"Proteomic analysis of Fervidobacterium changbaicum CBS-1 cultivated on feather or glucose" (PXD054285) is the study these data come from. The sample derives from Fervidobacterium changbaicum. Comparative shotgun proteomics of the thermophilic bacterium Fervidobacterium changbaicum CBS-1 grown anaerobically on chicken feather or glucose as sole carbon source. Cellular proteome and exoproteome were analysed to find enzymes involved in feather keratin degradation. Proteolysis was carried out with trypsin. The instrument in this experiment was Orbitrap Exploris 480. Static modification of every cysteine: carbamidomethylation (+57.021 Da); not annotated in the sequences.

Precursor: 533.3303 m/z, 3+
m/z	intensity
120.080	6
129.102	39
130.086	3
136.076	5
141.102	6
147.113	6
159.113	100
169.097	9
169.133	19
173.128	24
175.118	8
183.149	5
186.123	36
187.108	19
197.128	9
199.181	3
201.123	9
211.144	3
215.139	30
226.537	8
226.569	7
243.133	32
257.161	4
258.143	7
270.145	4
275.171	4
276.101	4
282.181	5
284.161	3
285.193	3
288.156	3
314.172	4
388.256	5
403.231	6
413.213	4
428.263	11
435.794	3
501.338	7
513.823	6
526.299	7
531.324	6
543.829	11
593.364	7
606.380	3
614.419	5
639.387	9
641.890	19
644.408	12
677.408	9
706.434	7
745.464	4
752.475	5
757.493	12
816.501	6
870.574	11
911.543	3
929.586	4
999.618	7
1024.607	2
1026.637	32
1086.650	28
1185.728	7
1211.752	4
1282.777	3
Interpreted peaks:
ion	m/z
y1 +K	147.113
y2 +Q	275.171
y3 +L	388.256
y4 +L	501.338
y5 +L	614.419
y6 +M	745.464
y7 +A	816.501
y8 +L	929.586
y9 +P	1026.637
y9++	513.823
y11 +GK	1211.752
y11++	606.380
y13++ +TV	706.434
b2 +SV	187.108
b3 +T	288.156
y1-H2O	129.102
y1-NH3	130.086
y2-H2O	257.161
y2-NH3	258.143
b2-H2O	169.097
b3-H2O	270.145
a2	159.113
int. PLA	282.181
int. VGK	285.193
int. PLAMLL	639.387
Best match: SVTVGKPLAMLLLQK
Est. probability: 0.99
Close rivals: none in contention
Formula: C73H132N18O19S
Calculated monoisotopic mass: 1596.9637 Da
Intensity explained: 43%
Bond coverage: 12 of 14
Species: Fervidobacterium changbaicum
Further peaks fit a co-eluting peptide: LEAPVSELLLKVER (3+), giving y1 175.118, b2 243.133, b3 314.172, y3 403.231, y4 531.324, y5 644.408, y6 757.493, y7 870.574, y8 999.618, y9 1086.650, y11 1282.777